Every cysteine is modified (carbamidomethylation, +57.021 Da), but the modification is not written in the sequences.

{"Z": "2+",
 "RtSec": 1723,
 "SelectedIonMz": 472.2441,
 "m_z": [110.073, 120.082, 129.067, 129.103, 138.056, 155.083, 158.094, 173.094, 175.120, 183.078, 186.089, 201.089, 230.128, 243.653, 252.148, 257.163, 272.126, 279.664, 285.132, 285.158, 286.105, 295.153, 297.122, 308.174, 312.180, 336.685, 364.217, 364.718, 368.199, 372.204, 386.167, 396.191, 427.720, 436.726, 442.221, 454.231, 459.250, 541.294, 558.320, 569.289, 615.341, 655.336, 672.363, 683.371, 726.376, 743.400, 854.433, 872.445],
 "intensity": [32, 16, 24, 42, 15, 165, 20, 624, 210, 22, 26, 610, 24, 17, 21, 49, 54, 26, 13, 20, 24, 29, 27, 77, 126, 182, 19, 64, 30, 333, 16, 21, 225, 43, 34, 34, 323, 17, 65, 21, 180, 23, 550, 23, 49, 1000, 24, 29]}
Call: AEAGGVFHR - 99%
PTMs: none; Calculated monoisotopic mass: 942.4672 Da; Precursor mass error: +6.9 ppm; Share of listed intensity explained: 89%; Bonds covered: 8 of 8; From protein: Serine/threonine-protein phosphatase CPPED1 (CPPED1, Q9BRF8); Organism: Homo sapiens; Stretches of unproven order: none
Identified fragments: {"743.400": "y7", "173.094": "a2", "201.089": "b2", "672.363": "y6", "372.204": "y7²⁺", "459.250": "y3", "427.720": "y8-H2O²⁺", "175.120": "y1", "336.685": "y6²⁺", "615.341": "y5", "312.180": "y2", "308.174": "y5²⁺", "558.320": "y4", "272.126": "b3", "726.376": "y7-NH3", "436.726": "y8²⁺", "442.221": "y3-NH3", "110.073": "imm(H)", "872.445": "y8", "295.153": "y2-NH3", "186.089": "int(AGG)", "279.664": "y4²⁺", "129.067": "int(AG)", "854.433": "y8-H2O", "655.336": "y6-NH3", "183.078": "b2-H2O", "158.094": "y1-NH3", "285.158": "int(AGGV)", "541.294": "y4-NH3", "120.082": "imm(F)", "386.167": "b5"}

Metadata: Sample source (organism): Homo sapiens. Which fragmentation method? HCD.